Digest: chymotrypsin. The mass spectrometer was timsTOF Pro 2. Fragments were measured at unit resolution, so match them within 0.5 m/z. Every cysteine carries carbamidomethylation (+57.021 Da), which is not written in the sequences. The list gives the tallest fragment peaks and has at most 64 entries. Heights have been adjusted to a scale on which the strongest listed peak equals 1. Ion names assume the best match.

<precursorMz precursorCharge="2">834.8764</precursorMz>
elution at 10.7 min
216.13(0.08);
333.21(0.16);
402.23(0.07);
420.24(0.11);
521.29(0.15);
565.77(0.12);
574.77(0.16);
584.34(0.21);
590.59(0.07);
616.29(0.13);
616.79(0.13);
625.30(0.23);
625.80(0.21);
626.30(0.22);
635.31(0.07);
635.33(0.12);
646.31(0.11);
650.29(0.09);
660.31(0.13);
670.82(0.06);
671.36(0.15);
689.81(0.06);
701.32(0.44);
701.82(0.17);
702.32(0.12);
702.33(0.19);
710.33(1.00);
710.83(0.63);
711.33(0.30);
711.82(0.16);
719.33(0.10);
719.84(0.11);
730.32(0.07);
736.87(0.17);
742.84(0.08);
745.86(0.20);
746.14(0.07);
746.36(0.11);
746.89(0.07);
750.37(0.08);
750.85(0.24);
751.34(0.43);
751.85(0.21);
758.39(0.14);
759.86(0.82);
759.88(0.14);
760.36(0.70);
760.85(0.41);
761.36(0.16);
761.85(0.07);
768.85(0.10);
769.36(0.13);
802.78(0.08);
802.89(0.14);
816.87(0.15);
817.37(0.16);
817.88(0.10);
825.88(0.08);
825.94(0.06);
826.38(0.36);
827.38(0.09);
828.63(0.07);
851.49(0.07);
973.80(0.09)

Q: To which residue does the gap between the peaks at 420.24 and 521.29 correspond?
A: Measured gap 101.05 versus residue mass 101.05: a match to threonine (T).

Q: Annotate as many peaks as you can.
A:
ion	m/z
y3	333.21
y4	420.24
y5	521.29
y6	635.33
b5	584.34
b6	671.36
b7	758.39
y4-H2O	402.23
a2	216.13
a7	730.32
prec-H2O++	825.88

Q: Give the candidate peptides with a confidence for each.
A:
1) ENARLSSEM[Oxidation]NTSTVN, probability 99%

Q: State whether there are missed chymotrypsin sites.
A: Yes, 1: after L5.

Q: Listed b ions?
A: b5, b6 and b7.

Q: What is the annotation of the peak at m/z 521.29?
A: That's y5 at m/z 521.29, in other words the last 5 residues (TSTVN), charge 1+.